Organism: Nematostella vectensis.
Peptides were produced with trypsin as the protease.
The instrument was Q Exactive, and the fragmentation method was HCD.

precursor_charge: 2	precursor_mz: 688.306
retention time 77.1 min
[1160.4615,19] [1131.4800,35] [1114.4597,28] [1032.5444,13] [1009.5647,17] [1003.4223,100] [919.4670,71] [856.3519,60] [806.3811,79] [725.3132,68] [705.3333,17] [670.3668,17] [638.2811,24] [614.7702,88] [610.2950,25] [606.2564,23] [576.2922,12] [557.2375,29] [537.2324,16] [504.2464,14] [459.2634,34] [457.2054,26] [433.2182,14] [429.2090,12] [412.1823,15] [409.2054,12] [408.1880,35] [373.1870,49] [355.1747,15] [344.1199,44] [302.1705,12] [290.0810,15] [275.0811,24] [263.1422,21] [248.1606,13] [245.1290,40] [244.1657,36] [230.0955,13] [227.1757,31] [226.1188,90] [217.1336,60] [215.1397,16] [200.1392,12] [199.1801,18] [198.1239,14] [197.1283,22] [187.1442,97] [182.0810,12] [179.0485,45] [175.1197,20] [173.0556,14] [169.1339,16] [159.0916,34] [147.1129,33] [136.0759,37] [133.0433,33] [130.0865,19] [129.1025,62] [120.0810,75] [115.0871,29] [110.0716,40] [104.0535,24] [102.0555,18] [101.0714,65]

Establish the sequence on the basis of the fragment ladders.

A neutral mass of 1374.597 Da follows from the precursor at m/z 688.306 with charge 2+.

Stepping through the y ions from the C-terminus, beginning from water plus a proton (19.018):
y1 147.1129: +128.0951 = K
y2 248.1606: +101.0477 = T
y3 408.1880: +160.0274 = C(+57.02)
y4 537.2324: +129.0444 = E
y5 638.2811: +101.0487 = T
y6 725.3132: +87.0321 = S
y7 856.3519: +131.0387 = M
y8 1003.4223: +147.0704 = F
y9 1131.4800: +128.0577 = Q
What is left from the last y ion to MH+: 244.12 = possibly F + P, or L/I + M (order not shown)

Reading from the N-terminal end, the b series starts at a proton (1.007):
b2 245.1290: +244.1217 = possibly F + P, or L/I + M (order not shown)
b3 373.1870: +128.0580 = Q

From these steps alone: [244.1217]QFMSTEC[+57.0215]TK.

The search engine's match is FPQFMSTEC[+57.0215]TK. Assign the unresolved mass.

Gap 244.1217 -> FP (244.121)
Whole peptide: calculated 1374.595 Da, measured 1374.597.

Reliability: 99%
Interpreted peaks:
147.1129: y1
248.1606: y2
408.1880: y3
537.2324: y4
638.2811: y5
725.3132: y6
856.3519: y7
1003.4223: y8
1131.4800: y9
614.7702: y10^2
245.1290: b2
373.1870: b3
129.1025: y1-H2O
130.0865: y1-NH3
1114.4597: y9-NH3
557.2375: y9-H2O^2
606.2564: y10-NH3^2
355.1747: b3-H2O
217.1336: a2
101.0714: imm(Q)
102.0555: imm(E)
104.0535: imm(M)
120.0810: imm(F)
133.0433: imm(C(cam))